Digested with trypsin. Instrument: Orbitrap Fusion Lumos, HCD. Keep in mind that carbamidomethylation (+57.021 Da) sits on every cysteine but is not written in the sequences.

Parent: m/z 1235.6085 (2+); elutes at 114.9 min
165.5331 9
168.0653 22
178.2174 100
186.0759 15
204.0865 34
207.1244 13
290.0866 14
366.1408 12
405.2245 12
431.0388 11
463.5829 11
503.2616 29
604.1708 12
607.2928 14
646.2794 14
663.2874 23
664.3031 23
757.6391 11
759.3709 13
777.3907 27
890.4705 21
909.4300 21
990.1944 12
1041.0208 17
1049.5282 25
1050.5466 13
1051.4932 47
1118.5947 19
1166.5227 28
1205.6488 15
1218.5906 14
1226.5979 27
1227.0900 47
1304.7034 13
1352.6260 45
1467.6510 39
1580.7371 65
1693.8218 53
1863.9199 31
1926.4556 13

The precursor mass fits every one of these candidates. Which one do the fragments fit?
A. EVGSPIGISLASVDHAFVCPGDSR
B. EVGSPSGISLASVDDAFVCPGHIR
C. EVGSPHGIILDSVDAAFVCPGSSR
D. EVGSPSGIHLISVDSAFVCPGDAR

C (EVGSPHGIILDSVDAAFVCPGSSR).

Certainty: 99%
Fragment ions: 503.2616 y5, 663.2874 y6, 909.4300 y8, 1051.4932 y10, 1166.5227 y11, 1352.6260 y13, 1467.6510 y14, 1580.7371 y15, 1693.8218 y16, 1863.9199 y18, 1049.5282 y20 2+, 607.2928 b6, 664.3031 b7, 777.3907 b8, 890.4705 b9, 1118.5947 b11, 1304.7034 b13, 1041.0208 y20-NH3 2+, 759.3709 b8-H2O, 1226.5979 precursor-H2O 2+, 1227.0900 precursor-NH3 2+, 405.2245 internal PHGI